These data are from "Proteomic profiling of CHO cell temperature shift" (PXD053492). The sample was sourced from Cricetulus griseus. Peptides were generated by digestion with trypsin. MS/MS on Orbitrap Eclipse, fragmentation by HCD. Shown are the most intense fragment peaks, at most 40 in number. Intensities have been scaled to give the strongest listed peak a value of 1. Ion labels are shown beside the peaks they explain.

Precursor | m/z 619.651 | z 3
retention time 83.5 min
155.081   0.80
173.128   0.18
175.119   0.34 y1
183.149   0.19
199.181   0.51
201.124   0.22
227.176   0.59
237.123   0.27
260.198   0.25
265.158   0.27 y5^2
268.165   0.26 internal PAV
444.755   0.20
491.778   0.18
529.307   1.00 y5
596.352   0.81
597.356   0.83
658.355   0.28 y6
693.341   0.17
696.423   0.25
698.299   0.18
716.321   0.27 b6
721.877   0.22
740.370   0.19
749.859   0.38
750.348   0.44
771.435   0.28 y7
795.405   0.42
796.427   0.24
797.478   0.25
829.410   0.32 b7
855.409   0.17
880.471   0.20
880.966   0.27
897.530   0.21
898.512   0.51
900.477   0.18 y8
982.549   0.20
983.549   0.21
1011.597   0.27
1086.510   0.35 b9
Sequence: DREDISLQELEPAVSR (highly likely)
Calculated monoisotopic mass: 1855.9276 Da; Explained intensity: 27%; Cleavages seen: 7 of 15; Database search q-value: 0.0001; Order taken from the database: D1-S6, P12-S15